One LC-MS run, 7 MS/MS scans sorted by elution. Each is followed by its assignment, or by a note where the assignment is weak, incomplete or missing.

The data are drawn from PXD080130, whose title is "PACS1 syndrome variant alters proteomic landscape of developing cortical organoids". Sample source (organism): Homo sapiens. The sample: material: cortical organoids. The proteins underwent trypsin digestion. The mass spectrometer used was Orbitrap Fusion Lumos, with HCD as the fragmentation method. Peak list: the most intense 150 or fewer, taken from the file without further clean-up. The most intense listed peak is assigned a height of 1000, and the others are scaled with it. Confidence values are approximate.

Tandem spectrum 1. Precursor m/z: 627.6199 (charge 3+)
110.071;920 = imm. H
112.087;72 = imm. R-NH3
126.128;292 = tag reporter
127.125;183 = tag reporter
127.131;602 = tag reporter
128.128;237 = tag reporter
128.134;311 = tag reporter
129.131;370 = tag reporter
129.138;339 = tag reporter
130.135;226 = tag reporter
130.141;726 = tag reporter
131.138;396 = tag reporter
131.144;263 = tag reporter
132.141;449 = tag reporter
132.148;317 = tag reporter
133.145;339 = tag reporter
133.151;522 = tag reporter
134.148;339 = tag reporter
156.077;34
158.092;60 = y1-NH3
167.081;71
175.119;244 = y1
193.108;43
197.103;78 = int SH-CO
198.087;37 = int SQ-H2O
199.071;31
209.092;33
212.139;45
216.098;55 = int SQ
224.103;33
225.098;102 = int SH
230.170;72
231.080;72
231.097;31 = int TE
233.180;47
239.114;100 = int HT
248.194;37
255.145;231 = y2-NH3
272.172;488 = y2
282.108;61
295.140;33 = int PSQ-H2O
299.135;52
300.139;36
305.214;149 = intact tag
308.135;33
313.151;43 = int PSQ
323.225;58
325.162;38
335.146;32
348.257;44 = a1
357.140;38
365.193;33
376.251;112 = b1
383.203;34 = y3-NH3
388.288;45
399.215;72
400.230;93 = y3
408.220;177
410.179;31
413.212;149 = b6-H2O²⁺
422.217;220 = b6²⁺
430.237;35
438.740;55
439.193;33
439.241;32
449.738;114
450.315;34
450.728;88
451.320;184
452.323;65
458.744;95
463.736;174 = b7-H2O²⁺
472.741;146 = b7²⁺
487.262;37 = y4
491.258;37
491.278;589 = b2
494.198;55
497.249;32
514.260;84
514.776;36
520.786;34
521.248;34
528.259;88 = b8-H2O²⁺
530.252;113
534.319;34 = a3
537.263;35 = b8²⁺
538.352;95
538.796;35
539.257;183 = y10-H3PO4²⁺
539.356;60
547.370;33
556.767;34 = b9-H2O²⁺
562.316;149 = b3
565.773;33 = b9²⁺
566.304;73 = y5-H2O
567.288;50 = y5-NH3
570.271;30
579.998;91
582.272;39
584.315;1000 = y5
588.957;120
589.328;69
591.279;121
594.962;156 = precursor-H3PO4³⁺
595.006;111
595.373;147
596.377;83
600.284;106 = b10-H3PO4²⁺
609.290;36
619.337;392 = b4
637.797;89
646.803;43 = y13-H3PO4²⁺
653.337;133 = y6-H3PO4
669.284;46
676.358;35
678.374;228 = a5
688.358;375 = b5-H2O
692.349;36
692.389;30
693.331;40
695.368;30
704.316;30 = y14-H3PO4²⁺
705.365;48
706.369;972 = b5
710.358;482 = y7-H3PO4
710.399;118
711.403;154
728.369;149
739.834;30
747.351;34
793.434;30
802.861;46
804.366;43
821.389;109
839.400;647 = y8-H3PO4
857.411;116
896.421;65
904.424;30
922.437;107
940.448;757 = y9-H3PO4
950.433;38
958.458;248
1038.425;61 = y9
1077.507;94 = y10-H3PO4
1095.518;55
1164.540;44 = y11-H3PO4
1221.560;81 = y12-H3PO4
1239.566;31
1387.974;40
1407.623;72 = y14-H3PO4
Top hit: (tmtpro)-ADAGSHTEGS(ph)PSQPR
How sure: 0.85
Not ruled out: (tmtpro)-ADAGSHT(ph)EGSPSQPR (prob. 0.15)
Same sequence; the site is what is uncertain.
Modifications: a TMTpro tag on the N-terminus and phosphorylation on S10
Share of listed intensity explained: 76%

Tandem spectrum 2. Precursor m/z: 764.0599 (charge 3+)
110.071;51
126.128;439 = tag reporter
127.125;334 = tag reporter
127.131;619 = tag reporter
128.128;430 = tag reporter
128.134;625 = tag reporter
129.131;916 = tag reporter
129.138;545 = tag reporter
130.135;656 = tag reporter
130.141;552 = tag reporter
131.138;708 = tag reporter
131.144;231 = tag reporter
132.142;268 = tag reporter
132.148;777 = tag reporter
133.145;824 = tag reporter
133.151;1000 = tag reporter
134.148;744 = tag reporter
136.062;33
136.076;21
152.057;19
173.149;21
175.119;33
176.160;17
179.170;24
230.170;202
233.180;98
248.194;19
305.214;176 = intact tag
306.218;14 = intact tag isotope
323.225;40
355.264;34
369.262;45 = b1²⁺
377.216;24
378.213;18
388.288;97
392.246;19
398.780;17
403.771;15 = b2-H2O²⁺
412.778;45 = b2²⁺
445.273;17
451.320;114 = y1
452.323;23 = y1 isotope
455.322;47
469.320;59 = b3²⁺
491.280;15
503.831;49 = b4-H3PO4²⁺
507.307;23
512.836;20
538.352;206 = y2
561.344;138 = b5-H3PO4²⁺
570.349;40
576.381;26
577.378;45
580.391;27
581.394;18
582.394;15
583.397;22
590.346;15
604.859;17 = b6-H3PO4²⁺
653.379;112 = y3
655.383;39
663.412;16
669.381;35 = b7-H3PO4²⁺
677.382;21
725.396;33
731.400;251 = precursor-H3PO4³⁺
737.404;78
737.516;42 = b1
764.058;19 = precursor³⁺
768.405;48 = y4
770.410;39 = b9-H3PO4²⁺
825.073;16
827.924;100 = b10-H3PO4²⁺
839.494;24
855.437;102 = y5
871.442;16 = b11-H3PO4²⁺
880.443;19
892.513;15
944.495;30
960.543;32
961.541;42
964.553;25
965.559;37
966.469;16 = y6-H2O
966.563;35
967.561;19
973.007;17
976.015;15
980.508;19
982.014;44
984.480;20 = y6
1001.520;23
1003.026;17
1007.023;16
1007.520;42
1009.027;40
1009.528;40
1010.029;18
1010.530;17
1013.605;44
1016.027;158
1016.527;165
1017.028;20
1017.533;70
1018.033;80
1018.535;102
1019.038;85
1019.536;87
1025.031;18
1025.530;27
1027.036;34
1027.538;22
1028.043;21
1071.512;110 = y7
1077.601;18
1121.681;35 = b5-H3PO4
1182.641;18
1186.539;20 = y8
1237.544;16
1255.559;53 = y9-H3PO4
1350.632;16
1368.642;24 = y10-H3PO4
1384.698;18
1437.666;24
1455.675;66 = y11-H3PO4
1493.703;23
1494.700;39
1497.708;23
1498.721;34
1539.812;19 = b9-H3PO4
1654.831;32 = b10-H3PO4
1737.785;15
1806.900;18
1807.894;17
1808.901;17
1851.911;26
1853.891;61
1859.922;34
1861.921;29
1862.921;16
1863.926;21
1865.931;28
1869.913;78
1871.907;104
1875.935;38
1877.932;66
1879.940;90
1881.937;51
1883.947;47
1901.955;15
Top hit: (tmtpro)-K(tmtpro)SLS(ph)DSESDDSK(tmtpro)
How sure: 0.99
Modifications: a TMTpro tag on the N-terminus, a TMTpro tag on K1, phosphorylation on S4 and a TMTpro tag on K12
Share of listed intensity explained: 75%

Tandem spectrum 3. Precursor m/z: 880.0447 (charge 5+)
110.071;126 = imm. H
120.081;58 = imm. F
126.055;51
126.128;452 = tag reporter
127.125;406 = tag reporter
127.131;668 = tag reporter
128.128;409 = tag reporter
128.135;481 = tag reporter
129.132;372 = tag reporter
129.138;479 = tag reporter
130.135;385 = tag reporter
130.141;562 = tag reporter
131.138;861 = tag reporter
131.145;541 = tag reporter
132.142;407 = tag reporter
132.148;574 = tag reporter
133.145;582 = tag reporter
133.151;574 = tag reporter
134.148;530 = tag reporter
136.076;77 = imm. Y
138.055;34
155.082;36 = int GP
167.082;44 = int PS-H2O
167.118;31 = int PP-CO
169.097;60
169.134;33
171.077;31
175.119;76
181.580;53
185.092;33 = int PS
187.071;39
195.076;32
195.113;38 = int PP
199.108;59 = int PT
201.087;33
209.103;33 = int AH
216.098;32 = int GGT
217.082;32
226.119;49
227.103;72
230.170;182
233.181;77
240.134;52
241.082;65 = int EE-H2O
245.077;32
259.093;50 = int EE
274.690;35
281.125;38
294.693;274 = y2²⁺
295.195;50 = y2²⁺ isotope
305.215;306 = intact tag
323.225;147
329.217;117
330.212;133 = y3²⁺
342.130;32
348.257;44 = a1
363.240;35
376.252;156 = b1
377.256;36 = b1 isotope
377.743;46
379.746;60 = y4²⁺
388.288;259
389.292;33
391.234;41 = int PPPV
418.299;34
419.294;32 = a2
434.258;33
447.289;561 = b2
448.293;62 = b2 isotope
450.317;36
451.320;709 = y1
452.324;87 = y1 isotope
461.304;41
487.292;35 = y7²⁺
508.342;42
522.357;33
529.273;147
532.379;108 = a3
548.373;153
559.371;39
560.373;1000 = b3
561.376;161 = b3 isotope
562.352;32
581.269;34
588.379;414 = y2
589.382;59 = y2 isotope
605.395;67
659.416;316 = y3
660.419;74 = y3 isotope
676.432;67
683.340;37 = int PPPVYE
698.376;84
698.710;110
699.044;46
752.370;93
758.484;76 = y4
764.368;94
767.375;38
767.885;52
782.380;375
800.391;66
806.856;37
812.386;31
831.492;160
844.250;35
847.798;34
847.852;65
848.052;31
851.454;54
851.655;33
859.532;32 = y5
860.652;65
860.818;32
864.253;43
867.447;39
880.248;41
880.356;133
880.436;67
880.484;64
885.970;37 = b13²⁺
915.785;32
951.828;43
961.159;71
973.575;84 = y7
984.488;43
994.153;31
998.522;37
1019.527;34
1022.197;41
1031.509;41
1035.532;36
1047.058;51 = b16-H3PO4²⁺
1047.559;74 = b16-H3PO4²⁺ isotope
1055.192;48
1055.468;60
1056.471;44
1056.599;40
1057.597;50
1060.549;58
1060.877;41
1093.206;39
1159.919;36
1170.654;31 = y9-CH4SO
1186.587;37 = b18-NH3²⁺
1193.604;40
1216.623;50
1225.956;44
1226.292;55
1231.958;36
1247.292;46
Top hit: (tmtpro)-AAIPPPVYEEQDRPRS(ph)PTGPSNSFLANM(ox)GGTVAHK(tmtpro)
How sure: 0.75
Not ruled out: (tmtpro)-AAIPPPVYEEQDRPRSPTGPSNS(ph)FLANM(ox)GGTVAHK(tmtpro) (prob. 0.05); (tmtpro)-AAIPPPVYEEQDRPRSPTGPS(ph)NSFLANM(ox)GGTVAHK(tmtpro) (prob. 0.05)
Same sequence; the site is what is uncertain.

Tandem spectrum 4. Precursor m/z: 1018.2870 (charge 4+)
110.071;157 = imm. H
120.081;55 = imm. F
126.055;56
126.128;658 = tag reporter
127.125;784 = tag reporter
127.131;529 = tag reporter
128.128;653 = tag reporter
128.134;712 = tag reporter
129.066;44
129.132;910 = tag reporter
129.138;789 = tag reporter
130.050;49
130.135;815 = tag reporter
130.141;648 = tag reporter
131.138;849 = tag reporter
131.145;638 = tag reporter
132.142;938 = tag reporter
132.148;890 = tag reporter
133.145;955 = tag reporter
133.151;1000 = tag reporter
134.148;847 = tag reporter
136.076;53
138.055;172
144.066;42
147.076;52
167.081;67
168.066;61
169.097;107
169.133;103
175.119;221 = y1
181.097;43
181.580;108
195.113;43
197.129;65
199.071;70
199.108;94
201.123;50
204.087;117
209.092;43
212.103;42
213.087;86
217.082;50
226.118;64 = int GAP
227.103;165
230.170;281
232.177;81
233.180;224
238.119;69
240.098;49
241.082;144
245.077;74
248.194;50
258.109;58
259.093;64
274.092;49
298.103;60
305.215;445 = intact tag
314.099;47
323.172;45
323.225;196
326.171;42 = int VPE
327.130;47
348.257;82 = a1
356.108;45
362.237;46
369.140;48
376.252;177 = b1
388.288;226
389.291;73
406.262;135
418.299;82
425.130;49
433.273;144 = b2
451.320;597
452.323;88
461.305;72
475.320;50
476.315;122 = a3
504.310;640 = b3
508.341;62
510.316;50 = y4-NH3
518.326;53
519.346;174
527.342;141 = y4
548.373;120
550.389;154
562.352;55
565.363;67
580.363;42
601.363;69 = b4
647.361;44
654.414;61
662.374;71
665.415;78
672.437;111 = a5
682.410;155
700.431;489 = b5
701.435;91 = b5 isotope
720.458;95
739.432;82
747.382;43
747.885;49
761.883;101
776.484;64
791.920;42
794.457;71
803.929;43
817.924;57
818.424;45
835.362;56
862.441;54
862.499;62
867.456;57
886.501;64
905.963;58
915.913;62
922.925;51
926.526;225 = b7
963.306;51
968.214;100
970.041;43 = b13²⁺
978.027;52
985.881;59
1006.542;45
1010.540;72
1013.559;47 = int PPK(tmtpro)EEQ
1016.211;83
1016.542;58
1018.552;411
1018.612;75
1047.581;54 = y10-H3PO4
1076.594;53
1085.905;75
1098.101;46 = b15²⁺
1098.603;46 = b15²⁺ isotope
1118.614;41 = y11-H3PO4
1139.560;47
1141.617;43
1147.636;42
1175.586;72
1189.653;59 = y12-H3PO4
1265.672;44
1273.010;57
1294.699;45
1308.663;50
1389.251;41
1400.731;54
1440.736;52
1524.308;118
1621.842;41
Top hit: (tmtpro)-AGAPVPEPPK(tmtpro)EEQQQALEQFAAAAAHST(ph)PVRR
How sure: 0.60
Not ruled out: (tmtpro)-AGAPVPEPPK(tmtpro)EEQQQALEQFAAAAAHS(ph)TPVRR (prob. 0.30)
Same sequence; the site is what is uncertain.

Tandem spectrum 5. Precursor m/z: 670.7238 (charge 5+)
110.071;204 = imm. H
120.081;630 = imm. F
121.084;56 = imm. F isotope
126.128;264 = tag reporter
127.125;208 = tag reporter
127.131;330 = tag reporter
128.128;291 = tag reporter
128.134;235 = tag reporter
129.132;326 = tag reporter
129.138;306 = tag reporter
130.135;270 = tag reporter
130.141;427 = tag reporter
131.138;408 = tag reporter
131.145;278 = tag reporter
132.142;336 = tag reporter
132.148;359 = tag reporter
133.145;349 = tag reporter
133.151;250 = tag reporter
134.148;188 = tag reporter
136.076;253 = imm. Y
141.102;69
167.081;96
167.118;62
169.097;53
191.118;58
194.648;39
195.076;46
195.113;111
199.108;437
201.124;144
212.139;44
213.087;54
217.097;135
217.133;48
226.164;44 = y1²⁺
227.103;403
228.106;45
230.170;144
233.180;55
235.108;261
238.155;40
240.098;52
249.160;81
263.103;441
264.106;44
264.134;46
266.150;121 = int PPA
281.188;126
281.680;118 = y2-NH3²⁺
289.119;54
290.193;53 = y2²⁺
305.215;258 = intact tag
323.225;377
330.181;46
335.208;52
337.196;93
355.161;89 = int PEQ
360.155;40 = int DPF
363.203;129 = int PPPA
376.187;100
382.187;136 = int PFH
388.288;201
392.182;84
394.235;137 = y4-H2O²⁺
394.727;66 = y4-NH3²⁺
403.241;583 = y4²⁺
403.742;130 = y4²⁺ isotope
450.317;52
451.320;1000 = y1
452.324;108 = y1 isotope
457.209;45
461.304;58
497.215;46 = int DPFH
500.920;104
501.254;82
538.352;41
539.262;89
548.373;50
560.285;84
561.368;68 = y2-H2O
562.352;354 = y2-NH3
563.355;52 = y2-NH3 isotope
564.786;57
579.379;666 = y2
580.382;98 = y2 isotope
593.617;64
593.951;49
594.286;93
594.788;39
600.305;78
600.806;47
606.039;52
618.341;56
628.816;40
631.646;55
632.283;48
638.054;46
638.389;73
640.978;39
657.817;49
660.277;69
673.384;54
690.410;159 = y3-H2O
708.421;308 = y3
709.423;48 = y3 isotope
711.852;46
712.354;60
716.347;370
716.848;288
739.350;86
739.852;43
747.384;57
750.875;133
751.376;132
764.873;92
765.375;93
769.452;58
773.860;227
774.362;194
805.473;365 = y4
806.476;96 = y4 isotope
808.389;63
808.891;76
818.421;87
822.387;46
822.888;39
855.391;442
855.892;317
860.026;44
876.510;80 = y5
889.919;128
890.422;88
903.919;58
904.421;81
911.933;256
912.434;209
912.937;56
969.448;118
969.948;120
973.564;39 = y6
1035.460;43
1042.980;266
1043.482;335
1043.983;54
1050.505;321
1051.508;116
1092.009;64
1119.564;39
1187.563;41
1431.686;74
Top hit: (tmtpro)-FDIY(ph)DPFHPTDEAYSPPPAPEQK(tmtpro)
How sure: 0.25
Not ruled out: (tmtpro)-FDIYDPFHPTDEAYS(ph)PPPAPEQK(tmtpro) (prob. 0.25); (tmtpro)-FDIYDPFHPT(ph)DEAYSPPPAPEQK(tmtpro) (prob. 0.05)
Same sequence; the site is what is uncertain.

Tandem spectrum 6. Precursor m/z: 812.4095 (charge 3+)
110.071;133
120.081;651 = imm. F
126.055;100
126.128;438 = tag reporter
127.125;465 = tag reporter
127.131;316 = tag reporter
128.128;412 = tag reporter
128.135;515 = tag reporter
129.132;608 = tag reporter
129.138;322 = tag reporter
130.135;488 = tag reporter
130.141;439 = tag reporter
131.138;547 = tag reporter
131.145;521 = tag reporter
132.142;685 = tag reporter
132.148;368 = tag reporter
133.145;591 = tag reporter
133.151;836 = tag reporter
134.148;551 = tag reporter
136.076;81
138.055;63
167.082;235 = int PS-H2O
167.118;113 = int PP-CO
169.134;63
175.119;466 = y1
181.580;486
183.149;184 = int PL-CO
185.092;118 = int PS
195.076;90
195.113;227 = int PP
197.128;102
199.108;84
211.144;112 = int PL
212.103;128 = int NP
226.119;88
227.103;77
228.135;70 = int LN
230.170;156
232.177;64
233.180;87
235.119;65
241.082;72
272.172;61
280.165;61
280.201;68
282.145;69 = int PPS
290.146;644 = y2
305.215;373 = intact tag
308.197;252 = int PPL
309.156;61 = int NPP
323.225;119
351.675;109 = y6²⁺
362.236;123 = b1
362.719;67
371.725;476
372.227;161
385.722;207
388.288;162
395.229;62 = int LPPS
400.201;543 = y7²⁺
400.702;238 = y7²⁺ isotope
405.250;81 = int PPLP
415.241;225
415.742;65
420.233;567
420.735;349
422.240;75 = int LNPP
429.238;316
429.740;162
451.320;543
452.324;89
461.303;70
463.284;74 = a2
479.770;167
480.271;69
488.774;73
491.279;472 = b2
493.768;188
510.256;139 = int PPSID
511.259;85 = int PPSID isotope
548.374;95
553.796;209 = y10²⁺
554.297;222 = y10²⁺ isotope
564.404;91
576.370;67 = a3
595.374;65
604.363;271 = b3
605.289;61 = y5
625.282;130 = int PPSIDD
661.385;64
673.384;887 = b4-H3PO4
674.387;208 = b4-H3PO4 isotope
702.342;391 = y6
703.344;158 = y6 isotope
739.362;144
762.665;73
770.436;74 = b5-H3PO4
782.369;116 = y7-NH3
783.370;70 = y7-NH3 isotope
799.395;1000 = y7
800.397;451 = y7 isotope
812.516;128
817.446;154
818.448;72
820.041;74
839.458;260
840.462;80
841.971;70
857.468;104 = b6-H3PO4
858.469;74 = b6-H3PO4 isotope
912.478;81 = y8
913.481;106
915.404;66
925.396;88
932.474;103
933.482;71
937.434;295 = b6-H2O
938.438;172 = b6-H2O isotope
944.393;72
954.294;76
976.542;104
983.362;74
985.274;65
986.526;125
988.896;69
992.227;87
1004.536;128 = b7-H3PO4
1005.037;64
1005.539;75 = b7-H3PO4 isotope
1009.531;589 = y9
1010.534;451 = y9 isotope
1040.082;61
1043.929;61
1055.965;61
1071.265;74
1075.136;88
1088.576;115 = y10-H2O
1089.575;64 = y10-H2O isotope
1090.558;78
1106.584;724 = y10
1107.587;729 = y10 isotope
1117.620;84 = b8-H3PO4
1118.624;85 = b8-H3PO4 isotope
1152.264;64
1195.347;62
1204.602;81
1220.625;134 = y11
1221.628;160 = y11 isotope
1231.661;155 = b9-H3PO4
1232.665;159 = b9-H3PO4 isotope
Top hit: (tmtpro)-GELS(ph)PSFLNPPLPPSIDDR
How sure: 0.99
Modifications: a TMTpro tag on the N-terminus and phosphorylation on S4
Share of listed intensity explained: 71%

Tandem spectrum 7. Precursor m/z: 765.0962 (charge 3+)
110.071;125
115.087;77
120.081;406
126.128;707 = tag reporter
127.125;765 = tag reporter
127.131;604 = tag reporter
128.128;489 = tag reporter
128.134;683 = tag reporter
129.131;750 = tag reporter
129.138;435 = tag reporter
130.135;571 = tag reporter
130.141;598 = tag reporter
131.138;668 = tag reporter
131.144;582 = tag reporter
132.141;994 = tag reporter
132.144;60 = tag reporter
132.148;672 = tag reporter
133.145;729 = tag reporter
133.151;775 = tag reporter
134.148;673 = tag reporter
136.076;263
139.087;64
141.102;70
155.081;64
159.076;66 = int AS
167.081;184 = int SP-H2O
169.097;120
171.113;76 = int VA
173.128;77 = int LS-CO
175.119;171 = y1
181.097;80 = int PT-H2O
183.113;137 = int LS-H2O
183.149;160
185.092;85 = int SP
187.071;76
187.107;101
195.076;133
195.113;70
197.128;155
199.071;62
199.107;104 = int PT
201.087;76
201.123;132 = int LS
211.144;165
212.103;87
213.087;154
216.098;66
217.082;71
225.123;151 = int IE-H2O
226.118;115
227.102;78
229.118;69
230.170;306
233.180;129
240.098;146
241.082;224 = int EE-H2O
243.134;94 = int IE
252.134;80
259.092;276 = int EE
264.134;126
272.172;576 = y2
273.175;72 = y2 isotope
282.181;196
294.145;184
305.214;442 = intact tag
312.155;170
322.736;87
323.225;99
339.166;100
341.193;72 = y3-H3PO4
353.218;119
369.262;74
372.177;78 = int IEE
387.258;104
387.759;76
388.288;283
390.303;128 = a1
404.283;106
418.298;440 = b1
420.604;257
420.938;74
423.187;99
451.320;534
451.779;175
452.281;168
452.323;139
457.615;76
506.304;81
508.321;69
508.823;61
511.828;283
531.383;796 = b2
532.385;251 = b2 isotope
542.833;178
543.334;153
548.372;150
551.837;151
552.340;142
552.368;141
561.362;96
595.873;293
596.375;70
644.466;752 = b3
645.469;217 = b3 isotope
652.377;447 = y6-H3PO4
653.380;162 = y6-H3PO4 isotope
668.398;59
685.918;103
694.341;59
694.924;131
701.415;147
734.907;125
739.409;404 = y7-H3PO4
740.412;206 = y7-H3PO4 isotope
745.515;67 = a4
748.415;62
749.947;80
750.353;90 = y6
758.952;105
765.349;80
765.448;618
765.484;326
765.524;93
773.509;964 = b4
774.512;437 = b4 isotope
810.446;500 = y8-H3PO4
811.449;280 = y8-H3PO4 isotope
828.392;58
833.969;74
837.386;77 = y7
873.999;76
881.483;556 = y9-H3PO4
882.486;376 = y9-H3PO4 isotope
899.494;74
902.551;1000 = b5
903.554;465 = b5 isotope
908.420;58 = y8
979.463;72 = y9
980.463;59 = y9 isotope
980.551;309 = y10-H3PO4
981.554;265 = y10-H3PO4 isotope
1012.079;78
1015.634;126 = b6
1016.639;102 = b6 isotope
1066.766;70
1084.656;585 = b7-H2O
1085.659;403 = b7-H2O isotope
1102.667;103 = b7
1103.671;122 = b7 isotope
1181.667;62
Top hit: (tmtpro)-IIIEELSLVAASPTLS(ph)PR
How sure: 0.98
Modifications: a TMTpro tag on the N-terminus and phosphorylation on S16
Share of listed intensity explained: 69%